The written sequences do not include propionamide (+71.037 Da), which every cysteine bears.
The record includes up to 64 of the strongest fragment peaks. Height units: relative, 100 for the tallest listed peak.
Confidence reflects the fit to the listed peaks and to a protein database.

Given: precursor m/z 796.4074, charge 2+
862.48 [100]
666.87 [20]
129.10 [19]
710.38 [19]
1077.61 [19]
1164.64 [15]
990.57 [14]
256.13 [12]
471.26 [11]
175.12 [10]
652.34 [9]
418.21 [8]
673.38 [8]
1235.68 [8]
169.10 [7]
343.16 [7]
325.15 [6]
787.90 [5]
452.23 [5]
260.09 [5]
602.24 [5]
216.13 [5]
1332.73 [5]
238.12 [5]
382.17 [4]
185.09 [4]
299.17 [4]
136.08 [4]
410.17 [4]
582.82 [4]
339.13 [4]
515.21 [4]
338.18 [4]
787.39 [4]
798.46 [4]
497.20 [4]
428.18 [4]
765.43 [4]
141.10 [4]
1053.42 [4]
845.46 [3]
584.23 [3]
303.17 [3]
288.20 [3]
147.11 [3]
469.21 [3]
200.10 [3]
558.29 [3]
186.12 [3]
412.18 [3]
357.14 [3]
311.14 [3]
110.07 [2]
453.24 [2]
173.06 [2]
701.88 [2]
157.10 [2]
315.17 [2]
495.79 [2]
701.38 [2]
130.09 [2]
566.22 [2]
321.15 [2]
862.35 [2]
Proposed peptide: GDSPASSKPISINYR [very high, 99%]
Modified residues: none | Molecular formula: C68H110N20O24 | Precursor mass error: +0.0 ppm | Matched intensity: 80% | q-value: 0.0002 | Measured neutral mass: 1590.800 Da | Order not shown by the fragments: G1-D2, S11-I12
What each peak is:
imm. Y	136.08
PA-CO internal	141.10
SP-CO internal	157.10
PA internal	169.10
b2	173.06
y1	175.12
SP internal	185.09
SK internal	216.13
SPA-H2O internal	238.12
SPA internal	256.13
b3	260.09
SSK internal	303.17
SIN internal	315.17
y2-NH3	321.15
y2	338.18
b4-H2O	339.13
SPAS internal	343.16
b4	357.14
b5-H2O	410.17
b5	428.18
y3	452.23
PASSK internal	471.26
y8++	495.79
b6-H2O	497.20
b6	515.21
y10++	582.82
b7-H2O	584.23
b7	602.24
y5	652.34
y12++	666.87
y13-H2O++	701.38
y13-NH3++	701.88
y13++	710.38
y6	765.43
parent-H2O++	787.39
parent-NH3++	787.90
y7-NH3	845.46
y7	862.48
y8	990.57
y9	1077.61
y10	1164.64
y11	1235.68
y12	1332.73

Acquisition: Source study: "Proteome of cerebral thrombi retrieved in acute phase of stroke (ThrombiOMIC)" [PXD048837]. Derived from Homo sapiens. Thrombi homogenized in urea/thiourea/DDM/DTT lysis buffer, 100 µg protein short-run on urea PAGE, gel cut at 40 kDa, in-gel trypsin digestion; nanoLC (EASY-Spray C18, 120 min gradient) on Q Exactive Plus, label-free DDA. Recorded for this sample: material: cerebral thrombus; clinical group: acute ischemic stroke with large vessel occlusion; treatment: mechanical thrombectomy; extract: gel portion 130-40 kDa, in-gel tryptic digest. Digestion was done with trypsin. The method of fragmentation was HCD.